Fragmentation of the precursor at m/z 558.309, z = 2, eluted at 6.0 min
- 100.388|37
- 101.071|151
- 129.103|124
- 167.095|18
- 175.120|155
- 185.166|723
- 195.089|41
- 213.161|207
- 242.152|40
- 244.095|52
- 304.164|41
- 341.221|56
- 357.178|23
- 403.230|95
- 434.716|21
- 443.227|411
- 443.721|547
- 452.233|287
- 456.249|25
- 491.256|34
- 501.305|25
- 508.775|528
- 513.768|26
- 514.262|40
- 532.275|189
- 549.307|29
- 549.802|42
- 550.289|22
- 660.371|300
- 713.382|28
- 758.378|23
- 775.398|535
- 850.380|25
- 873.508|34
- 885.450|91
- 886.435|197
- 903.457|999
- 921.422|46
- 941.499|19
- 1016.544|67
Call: VIQDKEVER - 99%
Matched intensity: 92% | Backbone bonds with an ion: 8 of 8 | Species: Acididesulfobacillus acetoxydans | Precursor neutral mass: 1114.603 Da | Order not fixed by the main ion series: none
Fragment assignments: imm(Q) 101.071, y1 175.120, a2 185.166, b2 213.161, int(IQ) 242.152, int(QD) 244.095, y2 304.164, b3 341.221, int(IQD) 357.178, y3 403.230, y7-H2O++ 443.227, y7-NH3++ 443.721, y7++ 452.233, b4 456.249, y8++ 508.775, y4-H2O 514.262, y4 532.275, precursor-H2O++ 549.307, y5 660.371, b6 713.382, y6-NH3 758.378, y6 775.398, y7-H2O 885.450, y7-NH3 886.435, y7 903.457, b8 941.499, y8 1016.544

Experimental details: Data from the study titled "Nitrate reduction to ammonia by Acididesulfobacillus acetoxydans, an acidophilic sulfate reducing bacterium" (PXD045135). The sample was prepared from Acididesulfobacillus acetoxydans. The sample: strain: DSM 29876; material: cells; medium: anoxic basal medium with glycerol and yeast extract; time: mid-exponential phase; treatment: nitrate as electron acceptor (20 mM nitrate). Proteolysis: trypsin. Instrument: Orbitrap Exploris 480 (fragmentation by HCD).